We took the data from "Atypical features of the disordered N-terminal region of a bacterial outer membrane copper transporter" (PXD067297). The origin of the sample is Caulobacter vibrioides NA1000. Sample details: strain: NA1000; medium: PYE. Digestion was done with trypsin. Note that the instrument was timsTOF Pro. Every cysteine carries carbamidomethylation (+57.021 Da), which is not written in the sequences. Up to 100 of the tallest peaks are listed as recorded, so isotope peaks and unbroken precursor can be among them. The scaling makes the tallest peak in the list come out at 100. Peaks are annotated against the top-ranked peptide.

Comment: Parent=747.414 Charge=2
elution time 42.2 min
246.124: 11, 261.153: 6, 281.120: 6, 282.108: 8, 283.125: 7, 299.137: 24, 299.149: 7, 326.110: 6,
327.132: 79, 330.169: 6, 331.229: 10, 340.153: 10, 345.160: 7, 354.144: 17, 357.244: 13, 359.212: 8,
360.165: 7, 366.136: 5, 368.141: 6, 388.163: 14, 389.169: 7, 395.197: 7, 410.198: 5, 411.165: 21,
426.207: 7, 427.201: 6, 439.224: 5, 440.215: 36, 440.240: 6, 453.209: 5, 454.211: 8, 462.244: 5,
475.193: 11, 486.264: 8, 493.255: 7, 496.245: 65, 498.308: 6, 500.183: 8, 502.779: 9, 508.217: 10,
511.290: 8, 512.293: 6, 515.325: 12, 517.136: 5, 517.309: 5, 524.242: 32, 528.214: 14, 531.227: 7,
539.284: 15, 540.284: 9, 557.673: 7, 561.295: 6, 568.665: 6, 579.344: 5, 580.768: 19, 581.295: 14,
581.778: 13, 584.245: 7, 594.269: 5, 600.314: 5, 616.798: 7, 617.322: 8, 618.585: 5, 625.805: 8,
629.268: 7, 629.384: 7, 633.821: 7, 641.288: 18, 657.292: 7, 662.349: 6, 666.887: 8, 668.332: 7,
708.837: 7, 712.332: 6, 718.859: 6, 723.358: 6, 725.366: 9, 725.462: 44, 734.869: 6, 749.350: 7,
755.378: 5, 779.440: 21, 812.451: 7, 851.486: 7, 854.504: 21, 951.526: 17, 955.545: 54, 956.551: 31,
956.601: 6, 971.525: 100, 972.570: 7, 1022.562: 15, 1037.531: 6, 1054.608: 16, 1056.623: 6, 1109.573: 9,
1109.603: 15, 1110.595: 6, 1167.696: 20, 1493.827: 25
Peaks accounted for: [(357.244, "y3 +PLK"), (725.462, "y7"), (854.504, "y8 +E"), (955.545, "y9 +T"), (1054.608, "y10 +V"), (1167.696, "y11 +I"), (327.132, "b2 +YY"), (440.215, "b3 +I"), (539.284, "b4 +V"), (299.137, "a2"), (511.290, "a4"), (1493.827, "precursor"), (579.344, "int(PGLTPL)"), (540.284, "b4 isotope"), (956.551, "y9 isotope")]
Suggested sequence: YYIVTEPGLTPLK, probability 0.99
Formula: C72H112N14O20
Calculated monoisotopic mass: 1492.8177 Da
Matched intensity: 31%
Bonds covered: 6 of 12
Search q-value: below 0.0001
Species: Caulobacter vibrioides
Measured neutral mass: 1492.813 Da
Peptide ends: one end was not made by the enzyme
Order not shown by the fragments: P7-T10, P11-K13